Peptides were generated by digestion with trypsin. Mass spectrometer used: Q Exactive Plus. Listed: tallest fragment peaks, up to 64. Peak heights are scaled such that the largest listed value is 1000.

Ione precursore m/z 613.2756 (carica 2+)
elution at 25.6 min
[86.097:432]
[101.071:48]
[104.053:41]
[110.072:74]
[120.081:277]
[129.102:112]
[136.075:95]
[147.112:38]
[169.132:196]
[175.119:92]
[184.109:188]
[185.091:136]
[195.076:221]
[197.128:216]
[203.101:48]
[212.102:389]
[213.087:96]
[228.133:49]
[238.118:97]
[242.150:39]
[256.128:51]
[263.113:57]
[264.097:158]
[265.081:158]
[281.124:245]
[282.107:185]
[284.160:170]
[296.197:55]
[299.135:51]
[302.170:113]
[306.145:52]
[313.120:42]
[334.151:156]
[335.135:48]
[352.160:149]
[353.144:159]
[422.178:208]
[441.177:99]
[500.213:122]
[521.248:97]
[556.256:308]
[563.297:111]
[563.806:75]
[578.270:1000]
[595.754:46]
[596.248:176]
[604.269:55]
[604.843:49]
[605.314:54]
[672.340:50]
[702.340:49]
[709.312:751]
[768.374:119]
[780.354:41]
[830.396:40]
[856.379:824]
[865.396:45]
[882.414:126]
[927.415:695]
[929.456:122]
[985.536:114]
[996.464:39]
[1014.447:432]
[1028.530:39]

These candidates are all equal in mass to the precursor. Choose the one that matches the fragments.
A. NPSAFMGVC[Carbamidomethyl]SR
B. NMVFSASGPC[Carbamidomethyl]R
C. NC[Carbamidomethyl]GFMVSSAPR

The answer is A, NPSAFMGVC[Carbamidomethyl]SR. b and y ions with a match: 11 for A, 2 for B and 2 for C.

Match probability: 0.99
Fragment ions: y1 175.12; y3 422.18; y4 521.25; y5 578.27; y6 709.31; y7 856.38; y8 927.42; y9 1014.45; y10^2 556.26; b2 212.10; b3 299.14; b2-NH3 195.08; b3-H2O 281.12; b3-NH3 282.11; b4-H2O 352.16; b4-NH3 353.14; b5-NH3 500.21; a2 184.11; p-H2O^2 604.27; internal PS 185.09; internal PSA-H2O 238.12; internal PSA 256.13; internal SAF 306.15; imm M 104.05; imm F 120.08